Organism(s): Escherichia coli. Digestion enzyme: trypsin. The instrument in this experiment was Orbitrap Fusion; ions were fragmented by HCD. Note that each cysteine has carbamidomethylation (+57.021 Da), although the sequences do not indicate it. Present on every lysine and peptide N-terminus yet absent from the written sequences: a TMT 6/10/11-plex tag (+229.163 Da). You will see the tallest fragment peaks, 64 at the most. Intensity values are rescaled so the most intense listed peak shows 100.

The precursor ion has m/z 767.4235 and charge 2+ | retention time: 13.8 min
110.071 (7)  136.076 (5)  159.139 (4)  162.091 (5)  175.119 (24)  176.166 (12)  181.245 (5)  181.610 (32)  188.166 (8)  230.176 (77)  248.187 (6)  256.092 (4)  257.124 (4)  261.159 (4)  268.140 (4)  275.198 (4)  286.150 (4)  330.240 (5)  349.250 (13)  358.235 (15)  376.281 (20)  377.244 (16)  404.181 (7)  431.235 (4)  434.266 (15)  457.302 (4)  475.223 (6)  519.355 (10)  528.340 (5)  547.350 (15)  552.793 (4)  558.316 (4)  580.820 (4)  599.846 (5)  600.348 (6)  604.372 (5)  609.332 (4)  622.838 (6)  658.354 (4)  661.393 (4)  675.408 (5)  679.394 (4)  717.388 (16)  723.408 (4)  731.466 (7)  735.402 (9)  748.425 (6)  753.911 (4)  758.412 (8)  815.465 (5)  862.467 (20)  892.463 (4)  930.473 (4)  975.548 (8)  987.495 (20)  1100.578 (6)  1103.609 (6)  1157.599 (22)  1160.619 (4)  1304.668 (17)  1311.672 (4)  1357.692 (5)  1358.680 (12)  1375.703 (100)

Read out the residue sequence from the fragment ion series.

The precursor sits at m/z 767.4235 with charge 2+, so the neutral mass is 1532.832 Da.

y series, read from the C-terminus, beginning at water plus a proton (19.018):
y1 175.119: +156.101 = R
y 431.235: +256.116 = a mass that would fit Q + Q
y 930.473: +499.238 = residues not identified by this step
y 987.495: +57.022 = G
y 1100.578: +113.083 = L/I
y 1157.599: +57.021 = G
How far from the last y ion to MH+? 376.24 = F with the terminal +229.16

b-ion series, N-terminus onward, starting at 1.007 (a proton):
b1 377.244: +376.237 = F with the terminal +229.16
b2 434.266: +57.022 = G
b3 547.350: +113.084 = L/I
b4 604.372: +57.022 = G
b5 661.393: +57.021 = G
b6 748.425: +87.032 = S
b7 862.467: +114.042 = N
b8 975.548: +113.081 = L/I
b9 1103.609: +128.061 = Q
b10 1160.619: +57.010 = G
Beyond the last b ion, up to the whole peptide (MH+, less water): 355.21 = residues not identified by this step

b 1160.619 plus y 175.119 differs from the neutral mass plus two protons by 199.11 = a gap consistent with A + Q

Sequence with mass gaps: FGLGGSNLQG[gap 199.11]R. L is written for L/I.

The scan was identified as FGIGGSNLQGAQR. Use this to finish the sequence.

- AQ: calculated 199.096, observed 199.11
The peptide's calculated mass is 1532.826 Da.

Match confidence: 99%
What each peak is:
175.12: y1
1157.60: y12
987.50: y10
862.47: b7
377.24: b1
434.27: b2
547.35: b3
349.25: a1
519.36: a3
975.55: b8
758.41: p-18^2+
1100.58: y11
1103.61: b9
748.43: b6
604.37: b4
286.15: y2-17
431.24: y4
930.47: y9
257.12: internal QGA
1160.62: b10
661.39: b5